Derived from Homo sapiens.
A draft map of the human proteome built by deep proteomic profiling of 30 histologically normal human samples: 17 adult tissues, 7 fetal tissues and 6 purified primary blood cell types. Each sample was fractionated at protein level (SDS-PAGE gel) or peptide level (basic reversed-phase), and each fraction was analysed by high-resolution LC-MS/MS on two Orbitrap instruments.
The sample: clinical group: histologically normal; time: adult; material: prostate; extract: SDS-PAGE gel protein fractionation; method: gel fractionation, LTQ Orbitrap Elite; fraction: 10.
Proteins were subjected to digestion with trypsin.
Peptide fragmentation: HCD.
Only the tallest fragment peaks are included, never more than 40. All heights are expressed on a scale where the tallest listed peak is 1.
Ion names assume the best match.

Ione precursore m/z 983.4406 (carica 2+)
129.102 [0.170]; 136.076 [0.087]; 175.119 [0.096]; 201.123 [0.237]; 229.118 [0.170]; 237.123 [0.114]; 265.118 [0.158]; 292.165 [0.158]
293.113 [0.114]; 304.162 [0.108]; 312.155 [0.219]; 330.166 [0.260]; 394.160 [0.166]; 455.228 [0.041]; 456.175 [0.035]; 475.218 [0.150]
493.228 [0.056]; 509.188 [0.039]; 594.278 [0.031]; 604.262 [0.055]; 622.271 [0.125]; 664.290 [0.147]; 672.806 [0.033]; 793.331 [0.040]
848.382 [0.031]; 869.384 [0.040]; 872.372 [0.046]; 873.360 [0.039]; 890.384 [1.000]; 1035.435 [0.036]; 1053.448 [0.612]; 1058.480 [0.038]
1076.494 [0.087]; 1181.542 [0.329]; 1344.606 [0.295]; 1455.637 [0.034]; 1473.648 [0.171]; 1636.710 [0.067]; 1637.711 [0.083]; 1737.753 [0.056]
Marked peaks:
  175.119 y1 +R
  304.162 y2 +E
  664.290 y6
  793.331 y7 +E
  890.384 y8 +P
  1053.448 y9 +Y
  1181.542 y10 +K
  1344.606 y11 +Y
  672.806 y11^2
  1473.648 y12 +E
  1636.710 y13 +Y
  1737.753 y14 +T
  869.384 y14^2
  229.118 b2 +DI
  330.166 b3 +T
  493.228 b4 +Y
  622.271 b5 +E
  1076.494 b8 +YKY
  872.372 y8-18
  873.360 y8-17
  1035.435 y9-18
  1455.637 y12-18
  312.155 b3-18
  475.218 b4-18
  604.262 b5-18
  1058.480 b8-18
  201.123 a2
  594.278 a5
  237.123 internal-TY-28
  265.118 internal-TY
  292.165 internal-YK
  293.113 internal-YE
  394.160 internal-TYE
  455.228 internal-YKY
  456.175 internal-YEY
  136.076 immonium Y
  1637.711 y13 13C
Proposed sequence: DITYEYKYPEGSSEER, 0.99
Modifications: none
Precursor error: +1.4 ppm
Matched intensity: 96%
Backbone bonds with an ion: 11 of 15
From protein: Protein-glutamine gamma-glutamyltransferase 4 (TGM4, P49221)
Residues: 433-448
Organism: Homo sapiens
Neutral mass: 1964.867 Da
Order taken from the database: D1-I2, G11-E14